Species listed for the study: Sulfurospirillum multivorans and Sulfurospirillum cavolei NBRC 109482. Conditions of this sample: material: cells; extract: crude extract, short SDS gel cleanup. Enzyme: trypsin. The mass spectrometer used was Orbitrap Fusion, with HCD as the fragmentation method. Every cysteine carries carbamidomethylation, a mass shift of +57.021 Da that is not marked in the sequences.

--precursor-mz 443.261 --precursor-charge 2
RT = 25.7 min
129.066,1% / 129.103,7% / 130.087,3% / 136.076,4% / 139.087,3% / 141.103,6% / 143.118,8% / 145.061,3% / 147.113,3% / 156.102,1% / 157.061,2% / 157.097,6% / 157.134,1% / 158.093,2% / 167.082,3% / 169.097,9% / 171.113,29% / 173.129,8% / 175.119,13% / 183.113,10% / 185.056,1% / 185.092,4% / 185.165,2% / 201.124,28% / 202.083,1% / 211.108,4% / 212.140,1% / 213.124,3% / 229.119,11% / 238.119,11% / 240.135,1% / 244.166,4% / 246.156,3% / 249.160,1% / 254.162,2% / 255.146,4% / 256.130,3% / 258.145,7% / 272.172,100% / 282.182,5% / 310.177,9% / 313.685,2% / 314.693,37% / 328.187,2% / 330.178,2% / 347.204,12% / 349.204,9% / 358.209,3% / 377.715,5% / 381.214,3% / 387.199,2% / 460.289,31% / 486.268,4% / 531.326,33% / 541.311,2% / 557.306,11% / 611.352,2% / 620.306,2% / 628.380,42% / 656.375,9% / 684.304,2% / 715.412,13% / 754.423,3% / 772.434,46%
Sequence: IGSPALTAR
Conf.: 99%
Modifications: none
Formula: C38H68N12O12
Matched intensity: 58%
Bonds covered: 8 of 8
Order not shown by the fragments: none
Peak labels: y8 772.434, y6 628.380, y6(2+) 314.693, y5 531.326, y4 460.289, b2 171.113, y1 175.119, y7 715.412, y3 347.204, SPA-H2O internal 238.119, PA internal 169.097, y7-H2O(2+) 349.204, a2 143.118, b3 258.145, PA-CO internal 141.103, SP-CO internal 157.097, y8-H2O(2+) 377.715, PAL internal 282.182, SP internal 185.092, y8-H2O 754.423, SP-H2O internal 167.082, SPA internal 256.130, y7(2+) 358.209, y2 246.156, GS internal 145.061, y6-NH3 611.352, y1-NH3 158.093, y3-NH3 330.178, b3-H2O 240.135